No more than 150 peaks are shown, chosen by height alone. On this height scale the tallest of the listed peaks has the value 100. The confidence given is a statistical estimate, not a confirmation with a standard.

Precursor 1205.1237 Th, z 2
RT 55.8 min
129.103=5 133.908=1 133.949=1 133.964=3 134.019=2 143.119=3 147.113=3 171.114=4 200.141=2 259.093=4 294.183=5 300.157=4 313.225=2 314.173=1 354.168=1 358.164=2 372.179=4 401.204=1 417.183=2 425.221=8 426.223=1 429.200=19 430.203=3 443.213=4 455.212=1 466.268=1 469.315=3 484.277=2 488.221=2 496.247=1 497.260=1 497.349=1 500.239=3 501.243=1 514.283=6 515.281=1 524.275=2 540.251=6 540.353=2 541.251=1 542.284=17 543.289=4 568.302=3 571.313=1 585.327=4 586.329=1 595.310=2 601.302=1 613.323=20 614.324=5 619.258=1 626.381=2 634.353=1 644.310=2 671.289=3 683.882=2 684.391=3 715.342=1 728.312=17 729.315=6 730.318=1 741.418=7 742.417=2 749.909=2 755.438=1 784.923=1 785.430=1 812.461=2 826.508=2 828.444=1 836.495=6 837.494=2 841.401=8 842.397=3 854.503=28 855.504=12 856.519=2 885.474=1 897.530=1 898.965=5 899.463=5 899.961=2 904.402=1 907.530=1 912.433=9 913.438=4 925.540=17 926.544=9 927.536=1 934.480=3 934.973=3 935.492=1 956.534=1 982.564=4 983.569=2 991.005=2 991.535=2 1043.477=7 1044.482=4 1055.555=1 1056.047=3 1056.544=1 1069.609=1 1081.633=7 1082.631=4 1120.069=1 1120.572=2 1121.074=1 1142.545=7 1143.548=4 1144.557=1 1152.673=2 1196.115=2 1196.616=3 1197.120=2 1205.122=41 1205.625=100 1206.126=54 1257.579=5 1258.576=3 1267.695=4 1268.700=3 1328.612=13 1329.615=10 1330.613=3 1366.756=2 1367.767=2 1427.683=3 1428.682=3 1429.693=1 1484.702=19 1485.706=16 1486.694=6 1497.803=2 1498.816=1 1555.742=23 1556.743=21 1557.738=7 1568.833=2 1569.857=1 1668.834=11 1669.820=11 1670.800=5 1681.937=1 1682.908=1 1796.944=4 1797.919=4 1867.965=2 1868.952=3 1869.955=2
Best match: AVEELAKIAGVADVMALGMDMFK (99%)
Calculated monoisotopic mass: 2408.2154 Da
Matched intensity: 87%
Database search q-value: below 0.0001
Source protein: inorganic diphosphatase (ppaC, Q72BJ9)
Position in protein: 162-184
Neutral mass: 2408.233 Da
Order not fixed by the main ion series: A1-V2
Interpreted peaks: 129.103 y1-18; 143.119 a2; 147.113 y1; 171.114 b2; 200.141 internal AK; 259.093 internal EE; 294.183 y2; 300.157 b3; 313.225 internal LAK; 314.173 internal ELA; 354.168 internal EEL-18; 358.164 internal VEE; 372.179 internal EEL; 401.204 a4; 417.183 internal ADVM; 425.221 y3; 426.223 y3 M+1; 429.200 b4; 430.203 b4 M+1; 443.213 internal EELA; 524.275 b5-18; 540.251 y4; 541.251 y4 M+1; 542.284 b5; 543.289 b5 M+1; 585.327 a6; 586.329 a6 M+1; 595.310 b6-18; 613.323 b6; 614.324 b6 M+1; 634.353 b13^2+; 671.289 y5; 683.882 b14^2+; 728.312 y6; 729.315 y6 M+1; 730.318 y6 M+2; 741.418 b7; 742.417 b7 M+1; 784.923 b16^2+; 785.430 b16^2+ M+1; 826.508 a8; 836.495 b8-18; 837.494 b8-18 M+1; 841.401 y7; 842.397 y7 M+1; 854.503 b8; 855.504 b8 M+1; 898.965 y17^2+; 899.463 y17^2+ M+1; 899.961 y17^2+ M+2; 907.530 b9-18; 912.433 y8; 913.438 y8 M+1; 925.540 b9; 926.544 b9 M+1; 934.480 y18^2+; 982.564 b10; 983.569 b10 M+1; 1043.477 y9; 1044.482 y9 M+1; 1055.555 y20^2+; 1081.633 b11; 1082.631 b11 M+1; 1120.069 y21^2+; 1120.572 y21^2+ M+1; 1121.074 y21^2+ M+2; 1142.545 y10; 1143.548 y10 M+1; 1144.557 y10 M+2; 1152.673 b12; 1196.115 prec-18^2+; 1196.616 prec-17^2+; 1197.120 prec-17^2+ M+1; 1205.122 prec^2+; 1205.625 prec^2+ M+1; 1206.126 prec^2+ M+2; 1257.579 y11; 1258.576 y11 M+1; 1267.695 b13; 1268.700 b13 M+1; 1328.612 y12; 1329.615 y12 M+1; 1330.613 y12 M+2; 1366.756 b14; 1367.767 b14 M+1; 1427.683 y13; 1428.682 y13 M+1; 1429.693 y13 M+2; 1484.702 y14; 1485.706 y14 M+1; 1497.803 b15; 1498.816 b15 M+1; 1555.742 y15; 1556.743 y15 M+1; 1557.738 y15 M+2; 1568.833 b16; 1668.834 y16; 1681.937 b17; 1867.965 y18; 1868.952 y18 M+1; 1869.955 y18 M+2

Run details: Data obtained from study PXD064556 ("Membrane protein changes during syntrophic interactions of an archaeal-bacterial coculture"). Species in the dataset: Nitratidesulfovibrio vulgaris str. Hildenborough and Methanococcus maripaludis S2. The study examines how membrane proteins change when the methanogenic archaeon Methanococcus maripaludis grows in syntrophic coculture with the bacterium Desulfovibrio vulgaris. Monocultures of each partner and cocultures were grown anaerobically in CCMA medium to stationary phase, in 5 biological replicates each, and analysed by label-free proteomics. Experimental condition: material: whole cells; medium: CCMA medium, anaerobic, 37 °C; time: stationary phase. Enzyme used for proteolysis: trypsin. Fragmentation by HCD; spectra measured on Orbitrap Exploris 480.